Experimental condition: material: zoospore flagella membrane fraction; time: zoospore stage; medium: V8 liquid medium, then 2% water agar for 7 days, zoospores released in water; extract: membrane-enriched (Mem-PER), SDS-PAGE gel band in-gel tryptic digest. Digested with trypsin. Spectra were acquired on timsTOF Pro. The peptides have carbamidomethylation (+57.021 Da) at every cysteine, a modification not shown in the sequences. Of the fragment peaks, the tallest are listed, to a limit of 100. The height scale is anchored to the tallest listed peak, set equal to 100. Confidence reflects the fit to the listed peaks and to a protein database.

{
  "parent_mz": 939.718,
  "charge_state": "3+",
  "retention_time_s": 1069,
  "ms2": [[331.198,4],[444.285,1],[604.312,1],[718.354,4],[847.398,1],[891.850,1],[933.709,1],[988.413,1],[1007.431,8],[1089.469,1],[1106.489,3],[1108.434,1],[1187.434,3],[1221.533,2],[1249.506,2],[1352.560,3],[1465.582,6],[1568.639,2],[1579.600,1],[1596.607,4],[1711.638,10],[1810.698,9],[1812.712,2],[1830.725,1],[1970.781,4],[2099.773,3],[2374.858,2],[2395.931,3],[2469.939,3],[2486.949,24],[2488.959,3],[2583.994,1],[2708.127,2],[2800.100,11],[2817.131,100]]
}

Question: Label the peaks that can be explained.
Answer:
331.20 → y3 +PSK
444.29 → y4 +L
604.31 → y5 +C
718.35 → y6 +N
847.40 → y7 +E
1007.43 → y8 +C
1106.49 → y9 +V
1221.53 → y10 +D
1352.56 → y11 +M
1568.64 → y13 +TD
988.41 → b10
1089.47 → b11 +T
1249.51 → b12 +C
1465.58 → b14 +TD
1596.61 → b15 +M
1711.64 → b16 +D
1810.70 → b17 +V
2099.77 → b19 +CE
1187.43 → b21++ +NC
2486.95 → b22 +L
2583.99 → b23 +P
1812.71 → y15-NH3
1579.60 → b15-NH3
2469.94 → b22-NH3
933.71 → precursor-H2O+++
2817.13 → precursor

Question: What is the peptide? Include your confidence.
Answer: YAATGHDTGNTCTDMDVCENCLPSK
Reliability: near certain
Close rivals: n/a